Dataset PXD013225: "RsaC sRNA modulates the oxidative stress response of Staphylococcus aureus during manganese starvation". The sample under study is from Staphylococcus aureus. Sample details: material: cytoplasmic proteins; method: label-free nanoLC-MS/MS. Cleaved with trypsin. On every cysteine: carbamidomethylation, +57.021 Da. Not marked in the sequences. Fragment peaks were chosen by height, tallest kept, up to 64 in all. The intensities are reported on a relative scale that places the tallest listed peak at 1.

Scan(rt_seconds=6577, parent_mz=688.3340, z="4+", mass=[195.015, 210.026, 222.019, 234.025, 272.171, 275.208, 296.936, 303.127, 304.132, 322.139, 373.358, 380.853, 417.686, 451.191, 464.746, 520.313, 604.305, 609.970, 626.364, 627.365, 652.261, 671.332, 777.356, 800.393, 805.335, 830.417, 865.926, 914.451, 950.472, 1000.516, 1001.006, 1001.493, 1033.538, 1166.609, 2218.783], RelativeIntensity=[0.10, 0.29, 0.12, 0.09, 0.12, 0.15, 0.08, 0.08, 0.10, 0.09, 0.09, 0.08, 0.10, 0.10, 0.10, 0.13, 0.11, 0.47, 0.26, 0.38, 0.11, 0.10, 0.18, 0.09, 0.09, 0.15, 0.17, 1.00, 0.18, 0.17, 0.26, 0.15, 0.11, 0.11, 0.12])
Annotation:
m/z 275.208: y2 +KK
m/z 1166.609: y10
m/z 830.417: y15++
m/z 865.926: y16++ +A
m/z 914.451: y17++ +P
m/z 609.970: y17+++
m/z 322.139: b3 +SSF
m/z 451.191: b4 +E
m/z 652.261: b6 +NS
m/z 304.132: b3-H2O
Proposed sequence: SSFENSVTAPAGNQGHGLDKSEFDKK
Assignment confidence: 90%
Modifications: none | Precursor mass error: +4.6 ppm | Matched intensity: 41% | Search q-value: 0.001 | Source protein: Aconitate hydratase A (acnA, P63433) | Neutral mass: 2749.307 Da